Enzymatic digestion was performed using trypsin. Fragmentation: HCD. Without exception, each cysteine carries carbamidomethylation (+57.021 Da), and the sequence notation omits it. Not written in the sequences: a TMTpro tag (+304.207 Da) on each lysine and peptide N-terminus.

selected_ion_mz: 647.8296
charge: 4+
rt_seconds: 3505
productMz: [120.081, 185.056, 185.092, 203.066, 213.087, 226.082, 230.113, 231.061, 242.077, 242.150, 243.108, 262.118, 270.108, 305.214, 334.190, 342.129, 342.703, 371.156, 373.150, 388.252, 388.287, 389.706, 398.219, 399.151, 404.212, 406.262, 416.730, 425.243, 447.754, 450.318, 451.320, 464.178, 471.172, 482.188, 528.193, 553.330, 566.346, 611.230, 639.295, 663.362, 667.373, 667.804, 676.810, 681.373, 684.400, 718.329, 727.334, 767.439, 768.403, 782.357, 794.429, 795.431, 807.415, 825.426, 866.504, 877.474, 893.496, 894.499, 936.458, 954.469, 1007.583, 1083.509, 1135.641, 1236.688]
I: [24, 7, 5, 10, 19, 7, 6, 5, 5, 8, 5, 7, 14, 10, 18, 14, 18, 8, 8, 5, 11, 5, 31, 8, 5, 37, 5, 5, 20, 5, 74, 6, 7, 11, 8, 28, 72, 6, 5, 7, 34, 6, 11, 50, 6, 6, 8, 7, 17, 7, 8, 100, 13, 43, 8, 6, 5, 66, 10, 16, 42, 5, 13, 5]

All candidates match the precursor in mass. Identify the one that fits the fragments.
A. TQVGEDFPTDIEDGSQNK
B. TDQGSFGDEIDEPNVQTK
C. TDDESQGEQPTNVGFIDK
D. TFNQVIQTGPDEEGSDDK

Best fit: D
Matched ions (b and y): 2 for A, 2 for B, 3 for C and 17 for D.

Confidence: high
Ions assigned:
795.431,b4
451.320,y1
566.346,y2
894.499,b5
681.373,y3
825.426,y5
1007.583,b6
406.262,b1
667.373,b3
553.330,b2
120.081,immonium F
213.087,int PD
768.403,y4
954.469,y6
270.108,int GPD
342.129,int PDE
807.415,y5-H2O
1135.641,b7
676.810,y10++
203.066,int SD
305.214,whole tag
936.458,y6-H2O
242.150,int IQ
727.334,y11++
866.504,a5
528.193,int PDEEG
399.151,int GPDE
371.156,int TGPD
767.439,a4
262.118,int FN
185.056,int SD-H2O
782.357,y12-H2O++
663.362,y3-H2O
471.172,int PDEE
877.474,b5-NH3
230.113,int QT
718.329,y11-H2O++
667.804,y10-H2O++
1083.509,y7
185.092,int PD-CO
243.108,int NQ
1236.688,b8
404.212,y5-H2O++
231.061,int DD
639.295,y9-H2O++